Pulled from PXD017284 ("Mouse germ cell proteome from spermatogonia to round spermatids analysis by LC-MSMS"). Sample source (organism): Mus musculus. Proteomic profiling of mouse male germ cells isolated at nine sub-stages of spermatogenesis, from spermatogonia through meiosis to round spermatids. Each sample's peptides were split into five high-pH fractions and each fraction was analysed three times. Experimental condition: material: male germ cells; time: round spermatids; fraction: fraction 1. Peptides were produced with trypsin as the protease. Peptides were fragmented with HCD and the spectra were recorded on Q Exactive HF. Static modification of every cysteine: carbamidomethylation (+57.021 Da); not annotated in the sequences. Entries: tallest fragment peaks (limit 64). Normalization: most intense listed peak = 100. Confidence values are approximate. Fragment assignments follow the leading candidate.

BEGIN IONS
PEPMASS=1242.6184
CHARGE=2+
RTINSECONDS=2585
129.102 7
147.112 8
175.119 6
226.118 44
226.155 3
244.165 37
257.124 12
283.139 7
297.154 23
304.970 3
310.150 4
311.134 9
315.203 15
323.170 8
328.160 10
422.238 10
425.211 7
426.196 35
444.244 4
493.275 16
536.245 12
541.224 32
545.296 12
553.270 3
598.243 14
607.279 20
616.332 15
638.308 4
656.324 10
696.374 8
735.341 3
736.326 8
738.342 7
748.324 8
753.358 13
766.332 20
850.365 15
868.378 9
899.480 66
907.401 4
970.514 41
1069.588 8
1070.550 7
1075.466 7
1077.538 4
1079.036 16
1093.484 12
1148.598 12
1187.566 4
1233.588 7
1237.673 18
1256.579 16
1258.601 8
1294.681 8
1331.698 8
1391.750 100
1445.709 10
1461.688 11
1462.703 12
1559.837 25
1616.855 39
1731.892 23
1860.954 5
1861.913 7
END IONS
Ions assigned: y15 = 1391.750, y9 = 899.480, internal-PQ = 226.118, y10 = 970.514, y18 = 1616.855, y2 = 244.165, internal-PQAE = 426.196, internal-PQAEN(deam) = 541.224, y17 = 1559.837, internal-APQ = 297.154, y19 = 1731.892, b7-NH3 = 607.279, y13 = 1237.673, y23^2 = 1079.036, internal-PGPAVA = 493.275, y6 = 616.332, y3 = 315.203, b9-H2O = 850.365, internal-PQAEN(deam)G = 598.243, b8 = 753.358, b6-NH3 = 536.245, b12 = 1093.484, b3 = 257.124, y5 = 545.296, internal-PGPAV = 422.238, b4 = 328.160, b4-NH3 = 311.134, b9 = 868.378, b8-NH3 = 736.326, y11 = 1069.588, y14 = 1294.681, y1 = 147.112, internal-GPAP = 323.170, y15^2 = 696.374, b5 = 425.211, y1-H2O = 129.102, b12-H2O = 1075.466, y20 = 1860.954, b4-H2O = 310.150, y4 = 444.244, b10-H2O = 907.401, b6 = 553.270, y2-H2O = 226.155, b8-H2O = 735.341
Putative IDs:
1) QGAAPQAEN(deam)GPAPGPAVAPSVATEAPK (confident)
Modified residues: deamidation on N9 | Mass error: -2.8 ppm | Cleavages seen: 20 of 26 | Protein: Spliceosome associated factor 3, U4/U6 recycling protein (Sart3, Q9JLI8)